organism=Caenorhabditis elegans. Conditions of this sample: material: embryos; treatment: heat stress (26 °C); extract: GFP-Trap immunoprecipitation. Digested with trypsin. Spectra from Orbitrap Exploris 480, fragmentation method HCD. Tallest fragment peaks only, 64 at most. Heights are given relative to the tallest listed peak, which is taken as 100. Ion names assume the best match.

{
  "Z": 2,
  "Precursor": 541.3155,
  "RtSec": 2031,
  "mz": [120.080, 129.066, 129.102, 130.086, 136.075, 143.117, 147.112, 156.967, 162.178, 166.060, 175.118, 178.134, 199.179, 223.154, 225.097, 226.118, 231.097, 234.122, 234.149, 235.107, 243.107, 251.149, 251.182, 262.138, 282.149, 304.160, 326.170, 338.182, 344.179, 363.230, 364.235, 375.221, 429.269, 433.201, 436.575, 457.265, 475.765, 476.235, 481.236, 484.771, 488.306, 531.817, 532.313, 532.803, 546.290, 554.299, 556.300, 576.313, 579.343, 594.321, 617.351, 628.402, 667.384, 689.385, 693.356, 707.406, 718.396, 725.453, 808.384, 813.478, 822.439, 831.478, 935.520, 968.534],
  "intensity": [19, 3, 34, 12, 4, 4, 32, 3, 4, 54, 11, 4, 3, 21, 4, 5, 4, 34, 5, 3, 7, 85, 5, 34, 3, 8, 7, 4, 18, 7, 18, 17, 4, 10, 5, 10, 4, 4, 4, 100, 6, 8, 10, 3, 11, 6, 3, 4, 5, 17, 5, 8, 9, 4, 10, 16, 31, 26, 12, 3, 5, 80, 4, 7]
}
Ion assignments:
y1 +K: 147.112
y2 +D: 262.138
y3 +I: 375.221
y4 +I: 488.306
y5 +E: 617.351
y6 +T: 718.396
y7 +L: 831.478
y8 +H: 968.534
y8 2+: 484.771
b2 +IH: 251.149
b3 +L: 364.235
b5 +TE: 594.321
b6 +I: 707.406
b8 +ID: 935.520
y1-H2O: 129.102
y1-NH3: 130.086
y7-H2O: 813.478
y8-H2O 2+: 475.765
b5-H2O: 576.313
a2: 223.154
precursor-H2O 2+: 532.313
precursor-NH3 2+: 532.803
internal TE: 231.097
internal LTE-H2O: 326.170
internal LTE: 344.179
internal LTEI: 457.265
internal HLTE: 481.236
Suggested sequence: IHLTEIIDK, probability 99%
Calculated mass: 1080.6179 Da; Precursor error: -1.4 ppm; Explained intensity: 64%; Observed mass: 1080.616 Da; Order taken from the database: none